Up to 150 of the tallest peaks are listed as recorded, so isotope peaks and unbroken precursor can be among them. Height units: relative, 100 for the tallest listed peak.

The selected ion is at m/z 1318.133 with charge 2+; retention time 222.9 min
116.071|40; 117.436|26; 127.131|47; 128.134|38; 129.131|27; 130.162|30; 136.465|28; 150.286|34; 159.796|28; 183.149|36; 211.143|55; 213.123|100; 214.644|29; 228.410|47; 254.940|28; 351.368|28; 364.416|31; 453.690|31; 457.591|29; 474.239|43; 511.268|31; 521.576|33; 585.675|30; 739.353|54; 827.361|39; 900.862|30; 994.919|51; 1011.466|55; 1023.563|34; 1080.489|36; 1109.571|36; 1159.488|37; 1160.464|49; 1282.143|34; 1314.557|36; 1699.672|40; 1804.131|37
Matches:
- [TMT6plex]-EDQHSGQC[Methylthio]PGPAQNFDPLILPP, 90%
Modifications: a TMT 6/10/11-plex tag on the N-terminus and methylthio (MMTS) blocking on C8; Chemical formula: C112[13C]4H176N29[15N]O36S2; Monoisotopic mass: 2634.2409 Da; Matched intensity: 32%; Bond coverage: 6 of 21; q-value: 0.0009; Protein: Fetuin B (FETUB, G1SEK8); Precursor neutral mass: 2634.251 Da; Order not fixed by the main ion series: E1-D2, Q3-H4, S5-Q7, P9-L20
Peak identities: y1 at 116.071, reporter at 127.131, reporter at 128.134, reporter at 129.131, y2 at 213.123, b2 at 474.239, b4 at 739.353, b7 at 1011.466, b8 at 1160.464

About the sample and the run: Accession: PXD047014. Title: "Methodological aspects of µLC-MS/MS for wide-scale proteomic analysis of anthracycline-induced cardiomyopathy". Sample origin: Oryctolagus cuniculus. The sample: strain: New Zealand White; material: left ventricular myocardium; tmt channels: daunorubicin-treated and saline control, 3 animals each. The digestion used trypsin. Tandem mass spectra were obtained on Q Exactive by means of HCD fragmentation.